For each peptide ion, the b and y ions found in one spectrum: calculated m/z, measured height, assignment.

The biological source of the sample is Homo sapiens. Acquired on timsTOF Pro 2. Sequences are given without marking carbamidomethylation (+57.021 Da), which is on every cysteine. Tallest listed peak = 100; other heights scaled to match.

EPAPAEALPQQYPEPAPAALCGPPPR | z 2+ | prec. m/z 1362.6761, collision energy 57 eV
• 298.140:93 [b3]
• 466.230:10 [b5]
• 523.299:88 [y5]
• 595.272:72 [b6]
• 779.393:77 [b8]
• 796.413:100 [y7]
• 1203.630:70 [y12]
• 1295.627:43 [b12]
• 1429.726:77 [y14]

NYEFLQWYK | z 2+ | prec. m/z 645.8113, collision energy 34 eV
• 278.114:72 [b2]
• 310.176:79 [y2]
• 407.156:75 [b3]
• 496.255:73 [y3]
• 554.225:97 [b4]
• 624.314:62 [y4]
• 737.398:69 [y5]
• 884.466:67 [y6]
• 1013.509:100 [y7]
• 1176.572:31 [y8]

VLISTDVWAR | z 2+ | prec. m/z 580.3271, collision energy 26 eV
• 213.160:23 [b2]
• 326.244:24 [b3]
• 413.276:19 [b4]
• 432.235:26 [y3]
• 514.324:26 [b5]
• 531.304:15 [y4]
• 629.350:32 [b6]
• 646.331:18 [y5]
• 728.419:27 [b7]
• 747.378:47 [y6]
• 834.410:74 [y7]
• 914.498:18 [b8]
• 947.495:100 [y8]
• 985.535:16 [b9]
• 1060.579:24 [y9]

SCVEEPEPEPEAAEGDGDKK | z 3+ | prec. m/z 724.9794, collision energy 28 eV
• 248.070:50 [b2]
• 347.138:39 [b3]
• 476.181:37 [b4]
• 605.224:50 [b5]
• 619.305:26 [y6]
• 671.810:19 [y13++]
• 702.276:26 [b6]
• 736.331:41 [y14++]
• 784.857:100 [y15++]
• 819.384:34 [y8]
• 831.319:20 [b7]
• 849.379:33 [y16++]
• 890.421:26 [y9]
• 913.900:64 [y17++]
• 963.434:36 [y18++]
• 1057.414:22 [b9]
• 1116.517:29 [y11]

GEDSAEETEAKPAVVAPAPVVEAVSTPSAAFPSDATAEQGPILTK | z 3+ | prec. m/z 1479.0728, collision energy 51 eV
• 628.403:61 [y6]
• 885.504:94 [y8]
• 948.343:54 [b9]
• 950.986:93 [y19++]
• 1057.589:7 [y10]
• 1094.560:100 [y22++]
• 1124.553:67 [b23++]
• 1147.475:15 [b11]
• 1431.206:72 [b30++]

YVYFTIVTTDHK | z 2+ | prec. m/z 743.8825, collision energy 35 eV
• 426.202:100 [b3]
• 500.246:72 [y4]
• 601.294:83 [y5]
• 700.362:78 [y6]
• 813.446:95 [y7]
• 914.494:58 [y8]
• 1061.563:39 [y9]
• 1224.626:43 [y10]
• 1323.694:42 [y11]

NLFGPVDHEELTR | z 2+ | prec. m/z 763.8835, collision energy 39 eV
• 375.203:31 [b3]
• 647.336:40 [y5]
• 784.395:72 [y6]
• 899.422:41 [y7]
• 1138.516:52 [b10]
• 1152.564:100 [y10]
• 1299.633:14 [y11]

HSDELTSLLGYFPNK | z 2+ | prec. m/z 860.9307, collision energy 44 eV
• 340.125:74 [b3]
• 358.208:44 [y3]
• 469.168:29 [b4]
• 505.277:100 [y4]
• 582.252:83 [b5]
• 668.340:45 [y5]
• 683.299:29 [b6]
• 725.362:38 [y6]
• 838.446:53 [y7]
• 883.416:41 [b8]
• 996.500:46 [b9]
• 1038.562:37 [y9]
• 1053.521:52 [b10]
• 1139.609:21 [y10]
• 1216.584:6 [b11]
• 1252.694:48 [y11]
• 1363.653:20 [b12]
• 1460.706:18 [b13]
• 1496.763:27 [y13]
• 1583.795:48 [y14]

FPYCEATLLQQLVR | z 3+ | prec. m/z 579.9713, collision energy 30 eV
• 322.198:74 [y5++]
• 387.271:61 [y3]
• 515.330:100 [y4]
• 568.222:73 [b4]
• 643.389:73 [y5]
• 697.265:81 [b5]
• 756.473:60 [y6]
• 768.302:13 [b6]
• 869.350:79 [b7]
• 982.434:41 [b8]

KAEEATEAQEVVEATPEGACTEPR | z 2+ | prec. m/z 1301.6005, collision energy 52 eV
• 272.172:100 [y2]
• 401.214:35 [y3]
• 790.351:5 [y7]
• 830.389:47 [b8]
• 1016.447:45 [y9]
• 1117.494:29 [y10]
• 1188.531:51 [y11]
• 1485.707:38 [b14]

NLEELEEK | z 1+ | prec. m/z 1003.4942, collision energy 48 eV
• 405.198:75 [y3]
• 486.219:26 [b4]
• 599.304:39 [b5]
• 647.325:100 [y5]
• 728.346:79 [b6]
• 857.389:58 [b7]

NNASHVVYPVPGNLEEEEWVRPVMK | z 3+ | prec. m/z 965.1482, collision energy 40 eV
• 524.221:28 [b5]
• 623.290:83 [b6]
• 630.376:38 [y5]
• 722.358:37 [b7]
• 729.444:100 [y6]
• 731.875:68 [b14++]
• 796.397:57 [b15++]
• 858.425:43 [y14++]
• 885.421:80 [b8]
• 906.951:86 [y15++]
• 1005.012:28 [y17++]
• 1081.542:56 [b10]
• 1132.535:48 [b20++]
• 1136.078:59 [y19++]
• 1185.612:61 [y20++]
• 1297.657:48 [y22++]
• 1431.694:23 [y11]

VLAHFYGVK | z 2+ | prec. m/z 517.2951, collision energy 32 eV
• 213.160:46 [b2]
• 303.203:70 [y3]
• 421.256:39 [b4]
• 466.266:58 [y4]
• 568.324:31 [b5]
• 613.334:100 [y5]
• 750.393:26 [y6]
• 788.409:10 [b7]
• 821.430:32 [y7]
• 887.477:16 [b8]
• 934.515:26 [y8]